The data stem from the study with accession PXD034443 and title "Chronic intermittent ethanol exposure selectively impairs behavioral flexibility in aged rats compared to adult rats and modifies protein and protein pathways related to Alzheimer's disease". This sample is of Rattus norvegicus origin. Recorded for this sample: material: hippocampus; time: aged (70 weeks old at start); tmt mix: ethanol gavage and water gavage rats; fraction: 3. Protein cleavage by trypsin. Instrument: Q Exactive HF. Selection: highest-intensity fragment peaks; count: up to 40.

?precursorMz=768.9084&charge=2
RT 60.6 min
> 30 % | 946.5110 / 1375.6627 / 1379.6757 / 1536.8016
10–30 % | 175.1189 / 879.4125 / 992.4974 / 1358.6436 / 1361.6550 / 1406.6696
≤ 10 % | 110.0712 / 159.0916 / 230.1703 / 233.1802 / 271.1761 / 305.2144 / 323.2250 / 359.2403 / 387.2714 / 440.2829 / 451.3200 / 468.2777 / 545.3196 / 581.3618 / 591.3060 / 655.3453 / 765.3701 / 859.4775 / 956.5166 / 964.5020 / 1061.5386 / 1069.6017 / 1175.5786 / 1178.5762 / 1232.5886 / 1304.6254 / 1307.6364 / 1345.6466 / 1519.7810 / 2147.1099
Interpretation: [+304.2071]-GNN[+0.9840]SSNIWALR (high, 98%)
Molecular formula: C60[13C]7H106N18[15N]2O21
Theoretical neutral mass: 1535.8017 Da
Precursor error: +0.4 ppm
Explained intensity: 45%
Bonds covered: 9 of 10
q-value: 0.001
Taxon: Rattus norvegicus
Observed mass: 1535.802 Da
Stretches of unproven order: A9-L10
Fragment annotation:
m/z 1536.8016: parent
m/z 946.5110: y8
m/z 175.1189: y1
m/z 879.4125: b6
m/z 992.4974: b7
m/z 591.3060: b3
m/z 159.0916: Imm-W
m/z 305.2144: cleaved tag
m/z 545.3196: y4
m/z 271.1761: y2-NH3
m/z 1232.5886: b9-NH3
m/z 1178.5762: b8
m/z 964.5020: a7
m/z 1061.5386: y9
m/z 1175.5786: y10
m/z 765.3701: b5
m/z 859.4775: y7
m/z 359.2403: y3